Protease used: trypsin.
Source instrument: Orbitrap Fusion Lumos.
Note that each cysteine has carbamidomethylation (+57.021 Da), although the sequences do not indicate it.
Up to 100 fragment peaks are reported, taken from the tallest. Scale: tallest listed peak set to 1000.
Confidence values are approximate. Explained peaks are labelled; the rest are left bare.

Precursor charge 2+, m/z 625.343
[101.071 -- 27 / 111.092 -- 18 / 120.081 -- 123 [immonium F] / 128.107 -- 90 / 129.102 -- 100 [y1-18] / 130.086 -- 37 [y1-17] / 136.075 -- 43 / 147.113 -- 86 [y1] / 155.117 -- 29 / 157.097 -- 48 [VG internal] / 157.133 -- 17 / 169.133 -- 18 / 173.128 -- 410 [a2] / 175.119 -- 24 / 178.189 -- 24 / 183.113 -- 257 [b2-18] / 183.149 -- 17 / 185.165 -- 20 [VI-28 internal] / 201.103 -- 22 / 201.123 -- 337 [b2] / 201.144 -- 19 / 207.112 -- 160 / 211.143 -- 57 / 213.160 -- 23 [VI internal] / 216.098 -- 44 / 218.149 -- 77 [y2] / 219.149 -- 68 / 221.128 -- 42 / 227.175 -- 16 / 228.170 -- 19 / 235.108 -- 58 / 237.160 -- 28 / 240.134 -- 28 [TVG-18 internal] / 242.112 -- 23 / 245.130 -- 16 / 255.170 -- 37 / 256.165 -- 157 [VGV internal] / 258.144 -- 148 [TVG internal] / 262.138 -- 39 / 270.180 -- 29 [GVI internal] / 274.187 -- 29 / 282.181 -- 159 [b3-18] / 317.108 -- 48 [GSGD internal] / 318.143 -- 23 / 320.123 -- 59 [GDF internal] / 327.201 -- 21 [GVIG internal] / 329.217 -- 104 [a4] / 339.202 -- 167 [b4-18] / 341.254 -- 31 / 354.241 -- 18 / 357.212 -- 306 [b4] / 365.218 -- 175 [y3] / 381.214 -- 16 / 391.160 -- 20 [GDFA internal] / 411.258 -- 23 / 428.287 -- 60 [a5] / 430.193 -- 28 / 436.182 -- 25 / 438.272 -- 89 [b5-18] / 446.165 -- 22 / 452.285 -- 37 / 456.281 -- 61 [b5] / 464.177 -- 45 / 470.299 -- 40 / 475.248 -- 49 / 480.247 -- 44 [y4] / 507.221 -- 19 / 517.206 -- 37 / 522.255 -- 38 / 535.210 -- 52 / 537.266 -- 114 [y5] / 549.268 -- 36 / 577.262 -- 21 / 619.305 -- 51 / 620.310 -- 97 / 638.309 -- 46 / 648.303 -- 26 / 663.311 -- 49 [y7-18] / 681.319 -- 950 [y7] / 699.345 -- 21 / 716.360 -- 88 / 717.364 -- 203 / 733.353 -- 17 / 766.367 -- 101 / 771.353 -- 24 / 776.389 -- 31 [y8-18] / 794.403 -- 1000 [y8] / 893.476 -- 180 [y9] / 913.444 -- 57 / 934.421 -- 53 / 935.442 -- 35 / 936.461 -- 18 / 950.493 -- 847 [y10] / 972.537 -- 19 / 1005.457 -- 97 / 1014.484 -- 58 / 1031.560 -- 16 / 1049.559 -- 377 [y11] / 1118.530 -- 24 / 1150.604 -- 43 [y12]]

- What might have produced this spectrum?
  VTVGVIGSGDFAK
Reliability: 0.99

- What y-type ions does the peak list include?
  y1, y2, y3, y4, y5, y7, y8, y9, y10, y11 and y12.

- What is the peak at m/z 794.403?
  m/z 794.403 is assigned as y8, that is, the last 8 residues (IGSGDFAK), charge 1+.

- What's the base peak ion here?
  m/z 794.403 = y8; the last 8 residues (IGSGDFAK), charge 1+.

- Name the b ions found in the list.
  b2, b4 and b5.